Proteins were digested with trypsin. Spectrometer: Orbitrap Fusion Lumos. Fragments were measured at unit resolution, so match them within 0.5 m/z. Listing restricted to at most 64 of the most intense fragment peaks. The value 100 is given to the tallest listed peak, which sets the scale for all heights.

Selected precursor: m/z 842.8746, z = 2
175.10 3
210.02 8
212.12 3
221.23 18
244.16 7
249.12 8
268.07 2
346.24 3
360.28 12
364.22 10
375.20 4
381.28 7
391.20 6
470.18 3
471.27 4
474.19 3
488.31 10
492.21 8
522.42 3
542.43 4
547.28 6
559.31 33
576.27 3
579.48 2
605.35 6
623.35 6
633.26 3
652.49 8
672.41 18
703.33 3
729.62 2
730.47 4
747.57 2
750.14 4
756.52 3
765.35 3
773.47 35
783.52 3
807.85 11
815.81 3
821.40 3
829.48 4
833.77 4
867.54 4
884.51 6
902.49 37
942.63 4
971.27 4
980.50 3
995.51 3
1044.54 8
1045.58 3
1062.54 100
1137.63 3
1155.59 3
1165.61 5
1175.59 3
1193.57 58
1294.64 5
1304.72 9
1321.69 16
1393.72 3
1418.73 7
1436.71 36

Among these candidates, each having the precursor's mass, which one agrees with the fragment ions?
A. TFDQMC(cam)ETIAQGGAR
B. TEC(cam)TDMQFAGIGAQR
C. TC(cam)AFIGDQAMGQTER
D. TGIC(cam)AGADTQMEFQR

Final answer: A, TFDQMC(cam)ETIAQGGAR. Matched b and y fragment ions: 16 for A, 7 for B, 2 for C and 3 for D.

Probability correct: 99%
Marked peaks:
175.10: y1
360.28: y4
488.31: y5
559.31: y6
672.41: y7
773.47: y8
902.49: y9
1062.54: y10
1193.57: y11
1321.69: y12
1436.71: y13
249.12: b2
364.22: b3
492.21: b4
623.35: b5
471.27: y5-NH3
756.52: y8-NH3
884.51: y9-H2O
1044.54: y10-H2O
1175.59: y11-H2O
1304.72: y12-NH3
1418.73: y13-H2O
346.24: b3-H2O
474.19: b4-H2O
605.35: b5-H2O
765.35: b6-H2O
995.51: b8-H2O
221.23: a2